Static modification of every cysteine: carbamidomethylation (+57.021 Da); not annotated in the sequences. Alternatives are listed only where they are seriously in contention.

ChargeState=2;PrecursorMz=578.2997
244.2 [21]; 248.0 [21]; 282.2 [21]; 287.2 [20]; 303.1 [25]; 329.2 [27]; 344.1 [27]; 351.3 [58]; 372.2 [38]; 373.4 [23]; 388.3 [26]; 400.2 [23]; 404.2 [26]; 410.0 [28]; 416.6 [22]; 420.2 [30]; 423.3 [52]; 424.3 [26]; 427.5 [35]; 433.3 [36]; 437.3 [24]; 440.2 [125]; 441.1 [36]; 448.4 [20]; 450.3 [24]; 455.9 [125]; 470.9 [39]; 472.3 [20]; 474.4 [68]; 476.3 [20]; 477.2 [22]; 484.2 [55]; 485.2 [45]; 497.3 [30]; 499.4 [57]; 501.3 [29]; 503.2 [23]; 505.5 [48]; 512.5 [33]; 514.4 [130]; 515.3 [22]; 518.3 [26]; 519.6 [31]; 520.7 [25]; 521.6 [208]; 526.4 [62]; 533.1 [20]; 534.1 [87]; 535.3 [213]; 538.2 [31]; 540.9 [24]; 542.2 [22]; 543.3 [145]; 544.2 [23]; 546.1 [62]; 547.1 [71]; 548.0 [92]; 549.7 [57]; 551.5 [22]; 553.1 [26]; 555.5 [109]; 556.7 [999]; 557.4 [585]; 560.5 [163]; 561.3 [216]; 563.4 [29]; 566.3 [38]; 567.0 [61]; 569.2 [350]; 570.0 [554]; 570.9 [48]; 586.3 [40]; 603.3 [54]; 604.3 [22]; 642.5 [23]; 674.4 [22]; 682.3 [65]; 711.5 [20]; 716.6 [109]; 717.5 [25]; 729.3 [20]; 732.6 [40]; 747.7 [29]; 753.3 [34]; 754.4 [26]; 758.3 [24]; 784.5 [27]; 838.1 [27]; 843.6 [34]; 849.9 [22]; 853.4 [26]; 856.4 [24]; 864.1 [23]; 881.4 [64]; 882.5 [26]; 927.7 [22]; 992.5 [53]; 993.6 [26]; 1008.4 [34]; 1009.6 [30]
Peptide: [Carbamyl]-AMGHIEAGAKK
Est. probability: 0.85
Mods: carbamylation on the N-terminus
Theoretical neutral mass: 1154.5866 Da
Precursor mass error: -1.5 ppm
Explained intensity: 24%
Cleavages seen: 8 of 10
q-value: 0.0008
Protein: Glyceraldehyde-3-phosphate dehydrogenase 2 (gapB, O34425)
Marked peaks: y5+ = 474.4, y6+ = 603.3, y7+ = 716.6, y9++ = 455.9, y10++ = 521.6, b3+ = 303.1, b4+ = 440.2, b6+ = 682.3, b7+ = 753.3, b9+ = 881.4, y3-NH3+ = 329.2, y6-NH3+ = 586.3, b5-H2O+ = 535.3, b10-NH3+ = 992.5, precursor-H2O++ = 569.2, b4+ iso1 = 441.1, y6+ iso1 = 604.3, y7+ iso1 = 717.5, b9+ iso1 = 882.5, b10-NH3+ iso1 = 993.6

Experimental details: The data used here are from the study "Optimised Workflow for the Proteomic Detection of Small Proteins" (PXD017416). The sample comes from Bacillus subtilis subsp. subtilis str. 168. Enzyme: trypsin. The technique used to fragment the peptides was CID. The fragment scans are low resolution (about ±0.5 m/z).